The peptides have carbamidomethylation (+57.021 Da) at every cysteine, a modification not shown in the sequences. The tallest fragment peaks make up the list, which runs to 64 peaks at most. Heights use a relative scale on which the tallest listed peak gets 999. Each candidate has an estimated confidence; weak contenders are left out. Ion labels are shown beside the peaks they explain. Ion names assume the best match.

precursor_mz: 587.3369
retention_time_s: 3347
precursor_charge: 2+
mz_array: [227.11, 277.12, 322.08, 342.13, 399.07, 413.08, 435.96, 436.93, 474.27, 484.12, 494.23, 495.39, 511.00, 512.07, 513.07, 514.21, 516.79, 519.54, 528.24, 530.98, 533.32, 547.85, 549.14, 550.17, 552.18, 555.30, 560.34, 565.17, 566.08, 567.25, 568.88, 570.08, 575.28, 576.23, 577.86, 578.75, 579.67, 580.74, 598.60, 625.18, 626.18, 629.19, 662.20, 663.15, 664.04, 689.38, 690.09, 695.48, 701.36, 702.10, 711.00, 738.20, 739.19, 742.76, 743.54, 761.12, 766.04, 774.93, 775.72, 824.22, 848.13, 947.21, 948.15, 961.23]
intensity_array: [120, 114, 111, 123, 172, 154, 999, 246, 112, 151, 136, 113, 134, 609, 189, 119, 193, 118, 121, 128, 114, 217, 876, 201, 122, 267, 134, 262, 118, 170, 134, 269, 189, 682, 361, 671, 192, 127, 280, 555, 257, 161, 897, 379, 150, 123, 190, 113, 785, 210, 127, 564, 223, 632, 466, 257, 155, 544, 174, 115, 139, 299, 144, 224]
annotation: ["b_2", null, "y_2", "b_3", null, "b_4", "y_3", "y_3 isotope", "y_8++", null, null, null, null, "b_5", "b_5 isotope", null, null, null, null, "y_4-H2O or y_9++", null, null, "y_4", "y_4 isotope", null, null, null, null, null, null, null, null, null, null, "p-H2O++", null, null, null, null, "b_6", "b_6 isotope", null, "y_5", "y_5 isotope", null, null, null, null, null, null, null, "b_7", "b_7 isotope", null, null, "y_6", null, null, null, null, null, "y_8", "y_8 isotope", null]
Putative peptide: LLDAVLLNM[Oxidation]R (prob. 99%)
Modified residues: oxidation on M9 | Formula: C51H92N14O15S | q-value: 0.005 | Measured neutral mass: 1172.659 Da | Residues whose order the peaks leave open: M9-R10

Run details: Cleavage enzyme: trypsin. Fragmentation mode: CID. Fragments were measured at unit resolution, so match them within 0.5 m/z.